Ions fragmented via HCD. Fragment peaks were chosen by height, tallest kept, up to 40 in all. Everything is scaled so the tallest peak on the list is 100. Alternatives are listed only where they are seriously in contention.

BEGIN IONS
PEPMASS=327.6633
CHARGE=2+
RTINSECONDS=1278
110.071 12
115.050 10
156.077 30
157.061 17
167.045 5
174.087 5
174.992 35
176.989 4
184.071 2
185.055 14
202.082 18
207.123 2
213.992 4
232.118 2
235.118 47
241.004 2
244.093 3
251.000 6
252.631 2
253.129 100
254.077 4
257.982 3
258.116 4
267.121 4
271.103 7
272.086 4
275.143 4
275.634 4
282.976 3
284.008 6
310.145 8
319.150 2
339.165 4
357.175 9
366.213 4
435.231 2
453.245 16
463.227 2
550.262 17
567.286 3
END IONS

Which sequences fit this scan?
1. SNSLPH [0.99]

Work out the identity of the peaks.
y2 at 253.13 | y2-18 at 235.12 | y1 at 156.08 | b2 at 202.08 | y5-17 at 550.26 | y4 at 453.25 | b2-17 at 185.06 | imm. H at 110.07 | b3-18 at 271.10 | a2 at 174.09 | b3-17 at 272.09 | y3 at 366.21 | y5-18^2 at 275.14 | y5-17^2 at 275.63 | y5 at 567.29 | b2-18 at 184.07 | y4-18 at 435.23 | parent-17^2 at 319.15

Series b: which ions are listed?
b2.

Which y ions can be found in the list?
y1, y2, y3, y4 and y5.

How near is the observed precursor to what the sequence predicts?
The deviation from the calculated m/z of 327.6639 is -1.9 ppm.

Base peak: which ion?
Ion y2 is the peak at m/z 253.129: the last 2 residues (PH), charge 1+.